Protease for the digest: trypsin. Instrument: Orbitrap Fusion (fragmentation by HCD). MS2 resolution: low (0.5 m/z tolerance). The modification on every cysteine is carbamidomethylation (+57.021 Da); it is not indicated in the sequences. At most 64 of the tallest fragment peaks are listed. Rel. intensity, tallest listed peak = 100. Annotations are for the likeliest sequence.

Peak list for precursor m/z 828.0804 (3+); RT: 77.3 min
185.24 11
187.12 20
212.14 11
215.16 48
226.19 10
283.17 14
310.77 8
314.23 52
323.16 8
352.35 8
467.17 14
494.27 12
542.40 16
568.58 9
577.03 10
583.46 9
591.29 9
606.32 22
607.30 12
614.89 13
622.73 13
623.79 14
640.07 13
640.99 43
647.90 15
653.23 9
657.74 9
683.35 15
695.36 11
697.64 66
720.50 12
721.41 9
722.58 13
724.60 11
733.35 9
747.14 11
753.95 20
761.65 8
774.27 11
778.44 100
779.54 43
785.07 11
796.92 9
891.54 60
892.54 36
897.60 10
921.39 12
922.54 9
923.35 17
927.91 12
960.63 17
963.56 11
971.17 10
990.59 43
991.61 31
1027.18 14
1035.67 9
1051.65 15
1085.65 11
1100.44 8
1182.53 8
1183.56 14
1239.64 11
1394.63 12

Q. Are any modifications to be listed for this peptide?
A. No modifications to list.

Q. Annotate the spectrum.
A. 606.32: y5 | 721.41: y6 +D | 778.44: y7 +G | 891.54: y8 +I | 990.59: y9 +V | 622.73: y12++ +PGV | 724.60: y14++ +FG | 774.27: y15++ +V | 971.17: y18++ +PHC | 647.90: y18+++ | 215.16: b2 +DV | 314.23: b3 +V | 542.40: b5 +VE | 1182.53: b10 | 1239.64: b11 +G | 697.64: b13++ +PG | 747.14: b14++ +V | 187.12: a2 | 1035.67: b9 or y19++ | 779.54: y7 isotope | 892.54: y8 isotope | 991.61: y9 isotope

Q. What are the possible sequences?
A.
1. DVVVEPHCVFGPGVVIGDGCTIR - 99%

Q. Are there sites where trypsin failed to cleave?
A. Zero.